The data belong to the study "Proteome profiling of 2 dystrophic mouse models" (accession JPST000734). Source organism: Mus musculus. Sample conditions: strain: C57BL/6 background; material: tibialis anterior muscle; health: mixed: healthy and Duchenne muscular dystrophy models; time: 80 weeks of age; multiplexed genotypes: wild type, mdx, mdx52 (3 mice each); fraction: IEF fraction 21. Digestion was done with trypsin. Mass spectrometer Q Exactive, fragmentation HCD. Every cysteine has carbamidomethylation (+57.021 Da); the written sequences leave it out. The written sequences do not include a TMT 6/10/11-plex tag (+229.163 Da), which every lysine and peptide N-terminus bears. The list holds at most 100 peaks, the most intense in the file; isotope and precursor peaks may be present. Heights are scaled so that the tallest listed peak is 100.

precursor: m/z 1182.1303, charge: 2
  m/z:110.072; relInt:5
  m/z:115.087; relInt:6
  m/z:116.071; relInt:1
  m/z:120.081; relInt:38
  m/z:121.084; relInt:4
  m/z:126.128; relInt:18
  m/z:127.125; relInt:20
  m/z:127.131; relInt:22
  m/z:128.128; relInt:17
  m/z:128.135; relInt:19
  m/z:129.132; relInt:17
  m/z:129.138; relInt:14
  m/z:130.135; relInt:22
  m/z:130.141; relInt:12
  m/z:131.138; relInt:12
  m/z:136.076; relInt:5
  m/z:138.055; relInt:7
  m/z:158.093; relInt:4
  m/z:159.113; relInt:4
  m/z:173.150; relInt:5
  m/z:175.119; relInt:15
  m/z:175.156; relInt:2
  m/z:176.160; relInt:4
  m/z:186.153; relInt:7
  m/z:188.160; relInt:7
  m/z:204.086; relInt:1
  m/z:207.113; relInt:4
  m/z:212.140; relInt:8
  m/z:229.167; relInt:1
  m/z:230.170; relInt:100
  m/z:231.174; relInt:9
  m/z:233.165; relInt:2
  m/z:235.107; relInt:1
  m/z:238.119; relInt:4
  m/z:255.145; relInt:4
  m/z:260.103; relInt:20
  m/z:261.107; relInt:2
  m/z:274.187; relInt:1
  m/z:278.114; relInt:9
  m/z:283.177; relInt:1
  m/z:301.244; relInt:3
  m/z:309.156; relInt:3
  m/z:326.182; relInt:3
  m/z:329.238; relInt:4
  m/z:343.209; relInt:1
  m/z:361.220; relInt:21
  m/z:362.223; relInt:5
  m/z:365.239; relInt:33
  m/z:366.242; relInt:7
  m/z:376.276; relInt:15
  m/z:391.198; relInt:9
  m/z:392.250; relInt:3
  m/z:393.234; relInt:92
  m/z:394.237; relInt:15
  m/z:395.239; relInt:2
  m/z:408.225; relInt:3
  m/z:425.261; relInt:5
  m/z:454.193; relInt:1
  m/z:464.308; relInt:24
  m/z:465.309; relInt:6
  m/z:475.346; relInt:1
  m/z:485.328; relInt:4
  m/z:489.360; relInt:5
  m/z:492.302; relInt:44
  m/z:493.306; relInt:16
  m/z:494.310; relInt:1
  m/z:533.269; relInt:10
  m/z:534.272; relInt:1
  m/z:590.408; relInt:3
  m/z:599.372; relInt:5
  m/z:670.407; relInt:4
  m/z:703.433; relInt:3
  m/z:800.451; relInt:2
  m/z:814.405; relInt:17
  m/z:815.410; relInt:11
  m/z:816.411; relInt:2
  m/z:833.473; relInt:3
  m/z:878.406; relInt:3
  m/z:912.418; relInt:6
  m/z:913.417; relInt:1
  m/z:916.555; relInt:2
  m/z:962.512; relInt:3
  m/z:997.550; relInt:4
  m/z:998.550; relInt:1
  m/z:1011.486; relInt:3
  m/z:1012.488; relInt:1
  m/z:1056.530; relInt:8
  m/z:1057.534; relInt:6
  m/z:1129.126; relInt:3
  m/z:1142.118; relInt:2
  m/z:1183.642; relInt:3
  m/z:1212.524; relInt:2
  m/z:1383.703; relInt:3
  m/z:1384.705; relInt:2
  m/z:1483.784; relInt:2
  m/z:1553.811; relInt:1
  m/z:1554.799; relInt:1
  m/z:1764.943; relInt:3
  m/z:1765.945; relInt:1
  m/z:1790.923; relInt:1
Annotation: 175.119 -> y1 +R, 274.187 -> y2 +V, 361.220 -> y3 +S, 878.406 -> y8, 393.234 -> b1 +Y, 492.302 -> b2 +V, 916.555 -> b6, 158.093 -> y1-NH3, 343.209 -> y3-H2O, 800.451 -> b5-NH3, 365.239 -> a1, 464.308 -> a2, 326.182 -> internal-PR[Deamidated]A, 136.076 -> immonium Y, 230.170 -> tag ion, 126.128 -> reporter ion, 127.125 -> reporter ion, 127.131 -> reporter ion, 128.128 -> reporter ion, 128.135 -> reporter ion, 129.132 -> reporter ion, 129.138 -> reporter ion, 130.135 -> reporter ion, 130.141 -> reporter ion, 131.138 -> reporter ion, 231.174 -> tag ion iso1, 362.223 -> y3 iso1, 366.242 -> a1 iso1, 394.237 -> b1 iso1, 395.239 -> b1 iso2, 465.309 -> a2 iso1, 493.306 -> b2 iso1, 494.310 -> b2 iso2
Best match: YVPR[Deamidated]AVLVDLEP[Oxidation]GTMDSVR [60%]; or YVPR[Deamidated]AVLVDLEPGTM[Oxidation]DSVR [30%]